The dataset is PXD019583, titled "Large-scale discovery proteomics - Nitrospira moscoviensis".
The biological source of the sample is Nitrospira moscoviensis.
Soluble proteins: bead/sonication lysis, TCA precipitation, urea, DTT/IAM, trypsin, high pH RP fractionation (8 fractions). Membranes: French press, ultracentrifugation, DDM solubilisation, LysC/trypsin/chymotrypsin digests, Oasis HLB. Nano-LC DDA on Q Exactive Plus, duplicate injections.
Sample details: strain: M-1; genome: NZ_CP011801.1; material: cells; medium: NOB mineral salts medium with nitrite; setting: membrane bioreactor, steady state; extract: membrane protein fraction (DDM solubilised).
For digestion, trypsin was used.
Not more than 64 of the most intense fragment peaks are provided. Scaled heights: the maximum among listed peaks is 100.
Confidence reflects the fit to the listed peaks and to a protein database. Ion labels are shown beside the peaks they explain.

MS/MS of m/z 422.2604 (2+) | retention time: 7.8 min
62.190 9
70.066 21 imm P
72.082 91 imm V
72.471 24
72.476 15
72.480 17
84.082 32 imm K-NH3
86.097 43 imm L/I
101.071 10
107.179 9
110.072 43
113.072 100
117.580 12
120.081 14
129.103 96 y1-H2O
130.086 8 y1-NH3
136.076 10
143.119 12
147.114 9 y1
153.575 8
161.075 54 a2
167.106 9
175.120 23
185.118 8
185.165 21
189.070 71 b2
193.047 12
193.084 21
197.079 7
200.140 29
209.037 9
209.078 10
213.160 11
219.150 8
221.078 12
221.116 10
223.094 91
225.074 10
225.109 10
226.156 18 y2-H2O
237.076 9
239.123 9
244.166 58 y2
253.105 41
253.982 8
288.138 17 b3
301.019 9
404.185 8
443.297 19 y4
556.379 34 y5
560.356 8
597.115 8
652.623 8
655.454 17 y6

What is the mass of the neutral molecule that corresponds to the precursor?
842.506 Da; that is (m/z − 1.00728) times 2.

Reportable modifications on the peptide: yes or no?
No, none to report.

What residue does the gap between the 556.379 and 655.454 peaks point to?
With a residue mass of 99.068, valine (V) matches the gap of 99.075.

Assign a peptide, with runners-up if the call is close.
GMVLAKPK
Assignment confidence: 0.99

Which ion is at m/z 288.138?
The m/z 288.138 peak is b3, meaning the first 3 residues (GMV), charge 1+.